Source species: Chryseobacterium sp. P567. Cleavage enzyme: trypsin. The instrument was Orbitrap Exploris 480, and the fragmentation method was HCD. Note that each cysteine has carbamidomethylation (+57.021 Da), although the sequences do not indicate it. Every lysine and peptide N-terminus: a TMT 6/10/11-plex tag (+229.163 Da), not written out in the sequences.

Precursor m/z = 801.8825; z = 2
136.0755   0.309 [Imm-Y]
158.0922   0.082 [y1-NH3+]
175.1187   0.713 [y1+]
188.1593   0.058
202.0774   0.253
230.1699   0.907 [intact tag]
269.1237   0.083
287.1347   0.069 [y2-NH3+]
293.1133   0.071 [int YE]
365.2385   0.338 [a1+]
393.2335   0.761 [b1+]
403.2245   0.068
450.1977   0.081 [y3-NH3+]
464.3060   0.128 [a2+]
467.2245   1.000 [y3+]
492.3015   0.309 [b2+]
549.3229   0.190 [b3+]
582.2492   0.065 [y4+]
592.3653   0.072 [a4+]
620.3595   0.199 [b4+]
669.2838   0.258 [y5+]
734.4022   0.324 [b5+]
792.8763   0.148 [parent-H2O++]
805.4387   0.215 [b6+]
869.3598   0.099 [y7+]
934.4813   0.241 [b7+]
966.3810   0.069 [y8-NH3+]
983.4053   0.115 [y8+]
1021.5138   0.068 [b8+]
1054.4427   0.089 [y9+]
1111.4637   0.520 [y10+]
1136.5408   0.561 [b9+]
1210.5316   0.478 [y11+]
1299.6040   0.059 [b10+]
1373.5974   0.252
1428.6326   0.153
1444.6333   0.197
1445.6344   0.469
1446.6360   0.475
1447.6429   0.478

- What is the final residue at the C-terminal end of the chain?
  R (arginine).

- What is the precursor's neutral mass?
  1601.750 Da, found by subtracting 1.00728 from the m/z and multiplying the difference by 2.

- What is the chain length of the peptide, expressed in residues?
  It contains 12 residues.

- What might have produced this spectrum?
  YVGANAESDYER - 0.99

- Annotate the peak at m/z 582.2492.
  The ion y4+ accounts for m/z 582.2492: the last 4 residues (DYER), charge 1+.

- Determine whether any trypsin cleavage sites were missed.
  Count: 0.